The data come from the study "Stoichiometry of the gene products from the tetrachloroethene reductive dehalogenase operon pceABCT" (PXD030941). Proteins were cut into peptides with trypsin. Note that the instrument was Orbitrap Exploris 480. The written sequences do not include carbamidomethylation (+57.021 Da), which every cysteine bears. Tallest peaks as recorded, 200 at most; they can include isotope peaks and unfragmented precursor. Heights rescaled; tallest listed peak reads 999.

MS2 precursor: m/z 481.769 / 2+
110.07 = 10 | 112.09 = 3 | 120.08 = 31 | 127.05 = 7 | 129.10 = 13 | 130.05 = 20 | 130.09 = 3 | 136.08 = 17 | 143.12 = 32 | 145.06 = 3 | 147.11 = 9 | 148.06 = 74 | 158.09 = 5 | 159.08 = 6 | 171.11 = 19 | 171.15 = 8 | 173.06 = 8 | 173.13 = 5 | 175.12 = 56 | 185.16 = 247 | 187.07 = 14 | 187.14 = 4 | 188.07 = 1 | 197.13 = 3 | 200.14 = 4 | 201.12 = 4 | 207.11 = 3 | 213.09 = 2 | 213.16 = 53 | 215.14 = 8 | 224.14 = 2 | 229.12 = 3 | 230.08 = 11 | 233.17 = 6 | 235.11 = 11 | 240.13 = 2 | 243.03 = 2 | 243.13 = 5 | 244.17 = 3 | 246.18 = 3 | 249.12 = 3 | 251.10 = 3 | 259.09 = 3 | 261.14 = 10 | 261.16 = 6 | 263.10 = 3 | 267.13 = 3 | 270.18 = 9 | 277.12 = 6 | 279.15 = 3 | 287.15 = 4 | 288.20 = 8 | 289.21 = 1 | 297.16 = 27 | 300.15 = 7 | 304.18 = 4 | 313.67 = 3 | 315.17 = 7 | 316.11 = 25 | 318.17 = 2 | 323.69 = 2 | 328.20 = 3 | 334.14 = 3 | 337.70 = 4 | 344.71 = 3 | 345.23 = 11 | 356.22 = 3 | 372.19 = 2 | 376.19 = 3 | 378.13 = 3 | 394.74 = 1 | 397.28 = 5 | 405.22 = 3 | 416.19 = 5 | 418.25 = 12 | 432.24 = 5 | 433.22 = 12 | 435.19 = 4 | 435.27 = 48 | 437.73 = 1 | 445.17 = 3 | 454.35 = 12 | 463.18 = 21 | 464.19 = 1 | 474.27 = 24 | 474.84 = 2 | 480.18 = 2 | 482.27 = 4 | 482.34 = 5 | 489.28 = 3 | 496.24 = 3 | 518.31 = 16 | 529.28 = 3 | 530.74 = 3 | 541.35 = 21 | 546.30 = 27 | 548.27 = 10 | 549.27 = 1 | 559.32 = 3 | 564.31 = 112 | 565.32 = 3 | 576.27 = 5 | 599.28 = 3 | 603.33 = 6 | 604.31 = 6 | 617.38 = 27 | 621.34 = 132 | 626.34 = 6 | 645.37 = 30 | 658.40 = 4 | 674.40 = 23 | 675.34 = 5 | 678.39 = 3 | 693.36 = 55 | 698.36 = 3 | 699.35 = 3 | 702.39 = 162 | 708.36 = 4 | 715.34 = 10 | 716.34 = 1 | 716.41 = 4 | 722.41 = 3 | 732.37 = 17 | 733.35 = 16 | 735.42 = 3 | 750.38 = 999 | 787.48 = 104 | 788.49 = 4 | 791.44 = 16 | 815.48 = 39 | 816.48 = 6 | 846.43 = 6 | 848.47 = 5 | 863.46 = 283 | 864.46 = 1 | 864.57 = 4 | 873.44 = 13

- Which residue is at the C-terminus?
  Arginine [R].

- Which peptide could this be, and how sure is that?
  #1 VLGEEFIR | 0.99

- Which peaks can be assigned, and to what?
  imm(R-17) 112.09, imm(F) 120.08, internal LG-28 143.12, y1-17 158.09, internal GE-28 159.08, internal LG 171.11, y1 175.12, a2 185.16, internal GE 187.07, internal GE iso1 188.07, b2 213.16, internal FI-28 233.17, internal EF-28 249.12, internal EE 259.09, internal FI 261.16, b3 270.18, internal EF 277.12, y2 288.20, y2 iso1 289.21, internal LGE 300.15, internal GEE 316.11, y3-17 418.25, y7^2 432.24, y3 435.27, internal GEEF 463.18, internal GEEF iso1 464.19, y4-18 546.30, y4 564.31, y4 iso1 565.32, y5 693.36, y6-18 732.37, y6-17 733.35, y6 750.38, y7-17 846.43, y7 863.46, y7 iso1 864.46

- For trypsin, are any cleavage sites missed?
  No missed cleavages.